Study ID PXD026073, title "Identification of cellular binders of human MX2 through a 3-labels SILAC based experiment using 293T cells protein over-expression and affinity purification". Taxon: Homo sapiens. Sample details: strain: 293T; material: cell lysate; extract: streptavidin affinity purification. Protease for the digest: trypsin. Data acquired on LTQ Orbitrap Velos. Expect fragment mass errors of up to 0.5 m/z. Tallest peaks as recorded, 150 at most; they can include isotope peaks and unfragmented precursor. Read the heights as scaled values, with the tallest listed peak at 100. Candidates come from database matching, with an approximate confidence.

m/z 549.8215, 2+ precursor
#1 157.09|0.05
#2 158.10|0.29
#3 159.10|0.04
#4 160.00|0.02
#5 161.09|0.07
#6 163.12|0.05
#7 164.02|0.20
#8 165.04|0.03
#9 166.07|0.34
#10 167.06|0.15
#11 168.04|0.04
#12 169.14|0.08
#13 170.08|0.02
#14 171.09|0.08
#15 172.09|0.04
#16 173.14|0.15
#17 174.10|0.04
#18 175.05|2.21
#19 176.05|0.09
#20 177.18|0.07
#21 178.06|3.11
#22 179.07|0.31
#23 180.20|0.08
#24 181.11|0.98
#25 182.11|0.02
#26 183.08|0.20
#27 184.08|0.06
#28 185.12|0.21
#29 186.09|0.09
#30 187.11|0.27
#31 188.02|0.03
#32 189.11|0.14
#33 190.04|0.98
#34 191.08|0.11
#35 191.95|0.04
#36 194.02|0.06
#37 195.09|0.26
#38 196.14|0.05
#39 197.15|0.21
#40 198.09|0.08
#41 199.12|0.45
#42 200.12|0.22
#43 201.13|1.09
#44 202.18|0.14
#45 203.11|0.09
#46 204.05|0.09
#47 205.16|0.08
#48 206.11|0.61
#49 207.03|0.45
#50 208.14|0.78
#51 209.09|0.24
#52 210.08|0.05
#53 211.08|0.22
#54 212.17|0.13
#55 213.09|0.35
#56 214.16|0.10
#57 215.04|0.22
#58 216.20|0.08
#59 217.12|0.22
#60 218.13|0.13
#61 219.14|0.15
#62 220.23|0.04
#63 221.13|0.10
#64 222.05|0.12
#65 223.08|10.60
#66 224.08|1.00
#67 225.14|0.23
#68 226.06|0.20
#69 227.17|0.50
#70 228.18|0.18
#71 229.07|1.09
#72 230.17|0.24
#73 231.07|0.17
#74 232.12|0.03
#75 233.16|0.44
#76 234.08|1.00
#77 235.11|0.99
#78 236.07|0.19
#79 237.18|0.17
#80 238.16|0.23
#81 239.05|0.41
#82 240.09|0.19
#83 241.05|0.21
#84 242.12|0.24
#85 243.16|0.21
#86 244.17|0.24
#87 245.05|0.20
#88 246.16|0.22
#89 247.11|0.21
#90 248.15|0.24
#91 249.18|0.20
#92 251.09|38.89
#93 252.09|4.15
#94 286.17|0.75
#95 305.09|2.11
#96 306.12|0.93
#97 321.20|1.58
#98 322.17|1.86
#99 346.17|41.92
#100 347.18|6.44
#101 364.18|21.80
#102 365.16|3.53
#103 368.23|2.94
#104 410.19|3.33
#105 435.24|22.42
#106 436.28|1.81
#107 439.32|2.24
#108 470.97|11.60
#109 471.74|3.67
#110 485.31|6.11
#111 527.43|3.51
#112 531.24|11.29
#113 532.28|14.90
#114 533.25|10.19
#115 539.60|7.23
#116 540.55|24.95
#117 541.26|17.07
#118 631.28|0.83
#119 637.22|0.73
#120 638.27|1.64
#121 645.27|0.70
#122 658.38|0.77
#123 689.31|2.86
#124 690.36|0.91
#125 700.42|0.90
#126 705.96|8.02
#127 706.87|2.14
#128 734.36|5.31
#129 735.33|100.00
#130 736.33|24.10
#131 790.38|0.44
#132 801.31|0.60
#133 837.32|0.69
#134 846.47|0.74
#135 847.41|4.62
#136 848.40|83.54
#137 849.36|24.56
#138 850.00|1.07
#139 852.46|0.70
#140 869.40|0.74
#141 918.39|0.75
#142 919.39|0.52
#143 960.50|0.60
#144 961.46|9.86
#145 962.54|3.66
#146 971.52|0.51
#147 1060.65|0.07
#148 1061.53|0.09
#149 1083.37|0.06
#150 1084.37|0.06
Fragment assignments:
- y3 +TQR(+6), 410.19
- y6 +PVE, 735.33
- y6++, 368.23
- y7 +L, 848.40
- y8 +L, 961.46
- b2 +HL, 251.09
- b3 +L, 364.18
- b6 +PVE, 689.31
- b3-H2O, 346.17
- a2, 223.08
- a5, 532.28
- precursor-H2O++, 540.55
- b3 M+1, 365.16
- b6 M+1, 690.36
- y6 M+1, 736.33
- y7 M+1, 849.36
- y8 M+1, 962.54
Call: HLLPVETQR(+6), probability 99%
Modified residues: a heavy SILAC label on R9; Chemical formula: C42[13C]6H81N15O14; Theoretical neutral mass: 1097.6289 Da; Precursor error: -0.4 ppm; Bonds covered: 4 of 8; From protein: Cytoplasmic dynein 1 heavy chain 1 (DYNC1H1, Q14204); Species: Homo sapiens; Observed mass: 1097.628 Da